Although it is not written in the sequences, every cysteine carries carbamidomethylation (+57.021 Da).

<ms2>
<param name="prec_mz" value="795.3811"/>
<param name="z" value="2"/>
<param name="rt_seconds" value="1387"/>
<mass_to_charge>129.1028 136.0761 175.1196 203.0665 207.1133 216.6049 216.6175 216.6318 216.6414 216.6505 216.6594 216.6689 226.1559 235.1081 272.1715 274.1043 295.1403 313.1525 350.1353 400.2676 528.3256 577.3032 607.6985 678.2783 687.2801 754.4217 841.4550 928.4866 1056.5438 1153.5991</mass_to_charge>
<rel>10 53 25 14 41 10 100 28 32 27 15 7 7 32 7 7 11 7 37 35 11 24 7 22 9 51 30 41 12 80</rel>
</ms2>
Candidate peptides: {"YADSPGASSPEQPKR": "high, 99%"}
Modifications: none | Molecular formula: C67H104N20O25 | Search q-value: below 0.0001 | Neutral mass: 1588.748 Da | Stretches of unproven order: Y1-A2, G6-A7, P10-E11, P13-K14
Annotated peaks: y1 at 175.1196 | y3 at 400.2676 | y4 at 528.3256 | y6 at 754.4217 | y7 at 841.4550 | y8 at 928.4866 | y10 at 1056.5438 | y11 at 1153.5991 | y11(2+) at 577.3032 | b2 at 235.1081 | b3 at 350.1353 | a2 at 207.1133 | internal-DS at 203.0665 | internal-PK at 226.1559 | internal-ADS at 274.1043 | internal-SPGA at 313.1525 | Y immonium at 136.0761

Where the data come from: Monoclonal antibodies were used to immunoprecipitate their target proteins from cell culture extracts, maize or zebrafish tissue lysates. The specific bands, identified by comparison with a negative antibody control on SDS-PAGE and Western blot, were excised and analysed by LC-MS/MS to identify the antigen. Recorded for this sample: material: SDS-PAGE gel band of immunoprecipitate; treatment: immunoprecipitation with monoclonal antibody; extract: antibody pull-down, in-gel digest. The proteins had been digested by trypsin. Frag. method: HCD.